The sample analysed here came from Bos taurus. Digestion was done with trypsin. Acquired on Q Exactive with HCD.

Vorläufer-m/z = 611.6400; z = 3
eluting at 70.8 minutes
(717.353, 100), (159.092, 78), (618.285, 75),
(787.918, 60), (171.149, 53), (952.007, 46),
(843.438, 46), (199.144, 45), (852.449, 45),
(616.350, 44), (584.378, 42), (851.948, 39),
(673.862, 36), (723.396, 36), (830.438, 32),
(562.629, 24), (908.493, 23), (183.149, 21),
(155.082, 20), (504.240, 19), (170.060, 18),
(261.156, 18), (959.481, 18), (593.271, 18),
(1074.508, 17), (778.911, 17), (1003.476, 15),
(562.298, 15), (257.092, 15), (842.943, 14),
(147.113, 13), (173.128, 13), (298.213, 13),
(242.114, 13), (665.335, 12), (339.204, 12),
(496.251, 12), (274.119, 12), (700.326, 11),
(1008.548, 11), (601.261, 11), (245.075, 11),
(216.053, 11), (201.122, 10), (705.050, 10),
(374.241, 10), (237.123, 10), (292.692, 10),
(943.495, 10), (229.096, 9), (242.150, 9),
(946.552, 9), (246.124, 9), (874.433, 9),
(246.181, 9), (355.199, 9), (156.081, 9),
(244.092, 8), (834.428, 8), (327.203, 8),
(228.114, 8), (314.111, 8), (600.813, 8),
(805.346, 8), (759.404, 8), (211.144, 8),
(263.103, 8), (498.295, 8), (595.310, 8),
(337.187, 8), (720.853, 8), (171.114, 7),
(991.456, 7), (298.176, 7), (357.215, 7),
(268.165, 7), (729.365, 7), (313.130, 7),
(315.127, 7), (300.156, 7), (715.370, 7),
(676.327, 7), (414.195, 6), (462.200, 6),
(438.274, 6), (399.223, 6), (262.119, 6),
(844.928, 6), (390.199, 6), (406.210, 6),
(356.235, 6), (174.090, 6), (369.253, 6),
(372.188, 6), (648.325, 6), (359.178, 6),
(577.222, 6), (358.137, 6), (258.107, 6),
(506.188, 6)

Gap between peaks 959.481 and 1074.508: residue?
Spacing 115.027 -> aspartate (D), residue mass 115.027.

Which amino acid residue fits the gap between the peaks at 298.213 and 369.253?
The spacing comes out at 71.040. That corresponds to alanine (A), residue mass 71.037.

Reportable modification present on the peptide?
No, none.

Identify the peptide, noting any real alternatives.
VVVAENFDEIVNNENK - confident

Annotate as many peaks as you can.
y1 (147.113); a2 (171.149); b2 (199.144); y2 (261.156); b3 (298.213); VAE internal (300.156); AEN internal (315.127); IVN internal (327.203); NNE internal (358.137); y6++ (359.178); b4 (369.253); y3-H2O (372.188); y3 (390.199); VVAE internal (399.223); AENF internal (462.200); b5 (498.295); y4 (504.240); ENFD internal (506.188); b6-NH3 (595.310); y5-NH3 (601.261); y5 (618.285); y6-NH3 (700.326); y6 (717.353); b7 (759.404); y7 (830.438); b8 (874.433); y8 (959.481); b9 (1003.476); y9 (1074.508)

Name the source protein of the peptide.
Protein disulfide-isomerase A3 (PDIA3, P38657), residues 380 to 395.

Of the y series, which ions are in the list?
y1, y2, y3, y4, y5, y6, y7, y8 and y9.